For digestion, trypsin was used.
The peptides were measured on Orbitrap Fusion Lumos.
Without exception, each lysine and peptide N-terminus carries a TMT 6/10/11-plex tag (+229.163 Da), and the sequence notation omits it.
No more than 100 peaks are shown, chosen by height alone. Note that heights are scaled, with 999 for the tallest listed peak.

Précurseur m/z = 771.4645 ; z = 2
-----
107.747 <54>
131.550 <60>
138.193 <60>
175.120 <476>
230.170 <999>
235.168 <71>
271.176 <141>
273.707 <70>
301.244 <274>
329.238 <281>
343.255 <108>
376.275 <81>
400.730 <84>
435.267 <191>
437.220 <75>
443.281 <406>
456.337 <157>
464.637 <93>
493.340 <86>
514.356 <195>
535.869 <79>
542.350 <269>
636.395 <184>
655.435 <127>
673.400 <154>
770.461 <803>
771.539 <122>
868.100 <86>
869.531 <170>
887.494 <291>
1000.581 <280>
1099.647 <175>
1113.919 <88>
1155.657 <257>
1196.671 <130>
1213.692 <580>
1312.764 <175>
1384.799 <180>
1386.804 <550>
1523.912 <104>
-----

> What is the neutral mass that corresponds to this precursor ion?
Mass (neutral) 1540.914 Da, computed as (m/z − 1.00728) × 2.

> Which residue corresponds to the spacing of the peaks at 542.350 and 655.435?
The residue mass of leucine or isoleucine (L/I) is 113.084, which matches the gap of 113.085.

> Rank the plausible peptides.
VNVLDVASGAVLR
Assignment confidence: 0.98
Next best: none in contention

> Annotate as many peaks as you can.
* 175.120 = y1 +R
* 673.400 = y7
* 887.494 = y9 +DV
* 1000.581 = y10 +L
* 1099.647 = y11 +V
* 1213.692 = y12 +N
* 329.238 = b1 +V
* 443.281 = b2 +N
* 542.350 = b3 +V
* 655.435 = b4 +L
* 869.531 = b6 +DV
* 1155.657 = b10
* 271.176 = y2-NH3
* 1196.671 = y12-NH3
* 301.244 = a1
* 514.356 = a3
* 230.170 = cleaved tag

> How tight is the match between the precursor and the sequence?
Calculated m/z 771.4643 implies an error of +0.3 ppm.

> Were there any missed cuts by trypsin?
Zero missed sites.

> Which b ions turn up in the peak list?
b1, b2, b3, b4, b6 and b10.

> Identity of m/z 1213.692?
The signal at m/z 1213.692 is annotated y12: the last 12 residues (NVLDVASGAVLR), charge 1+.